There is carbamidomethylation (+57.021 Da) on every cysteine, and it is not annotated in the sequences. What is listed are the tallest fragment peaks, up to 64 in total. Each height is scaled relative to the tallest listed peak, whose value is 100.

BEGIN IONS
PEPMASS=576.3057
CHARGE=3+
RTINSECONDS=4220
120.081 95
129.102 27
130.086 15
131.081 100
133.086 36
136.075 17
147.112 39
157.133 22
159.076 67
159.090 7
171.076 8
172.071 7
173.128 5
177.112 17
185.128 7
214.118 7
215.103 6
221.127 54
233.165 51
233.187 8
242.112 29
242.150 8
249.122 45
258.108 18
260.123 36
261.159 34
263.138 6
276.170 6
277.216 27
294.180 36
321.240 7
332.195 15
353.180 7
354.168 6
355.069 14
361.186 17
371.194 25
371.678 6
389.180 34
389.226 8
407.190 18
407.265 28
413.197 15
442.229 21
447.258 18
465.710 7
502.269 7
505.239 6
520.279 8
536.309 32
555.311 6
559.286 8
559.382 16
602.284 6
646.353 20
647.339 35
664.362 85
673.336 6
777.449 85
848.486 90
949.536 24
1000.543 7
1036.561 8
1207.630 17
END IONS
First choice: ASTFIGNSTAIQELFK
Assignment confidence: high, 99%
Modified residues: none
Monoisotopic mass: 1725.8938 Da
Intensity explained: 81%
Protein's organism: Homo sapiens
Peak assignments:
y1 +K	147.112
y2 +F	294.180
y3 +L	407.265
y4 +E	536.309
y5 +Q	664.362
y6 +I	777.449
y6 2+	389.226
y7 +A	848.486
y8 +T	949.536
y9 +S	1036.561
y11 +GN	1207.630
b2 +AS	159.076
b3 +T	260.123
b4 +F	407.190
b5 +I	520.279
y1-H2O	129.102
y1-NH3	130.086
y2-H2O	276.170
y5-H2O	646.353
y5-NH3	647.339
b3-H2O	242.112
b4-H2O	389.180
b5-H2O	502.269
b6-H2O	559.286
b7-H2O	673.336
a2	131.081
internal AI-CO	157.133
internal GN	172.071
internal AI	185.128
internal TF-CO	221.127
internal FI-CO	233.165
internal IQ	242.150
internal TF	249.122
internal QE	258.108
internal FI	261.159
internal IQE-H2O	353.180
internal IQE	371.194
internal AIQE	442.229
F immonium	120.081

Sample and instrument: The sample derives from Homo sapiens. The spectra were recorded with HCD fragmentation.